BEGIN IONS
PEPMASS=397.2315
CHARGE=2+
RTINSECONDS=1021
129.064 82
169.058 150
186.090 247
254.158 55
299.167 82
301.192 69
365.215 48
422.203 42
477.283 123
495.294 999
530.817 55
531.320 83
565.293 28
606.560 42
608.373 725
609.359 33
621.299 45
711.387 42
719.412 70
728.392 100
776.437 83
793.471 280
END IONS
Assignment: GQLPPGPK
How sure: tentative, 60%
Observed mass: 792.448 Da
Peak annotations:
mz,ion
495.294,y5
608.373,y6
186.090,b2
169.058,b2-17
299.167,b3
719.412,y7-17
301.192,y3

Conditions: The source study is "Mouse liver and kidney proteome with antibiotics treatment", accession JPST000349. Species: Mus musculus. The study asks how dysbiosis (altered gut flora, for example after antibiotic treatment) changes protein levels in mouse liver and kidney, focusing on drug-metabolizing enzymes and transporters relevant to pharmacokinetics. Proteins were digested with trypsin. MS instrument: TripleTOF 5600.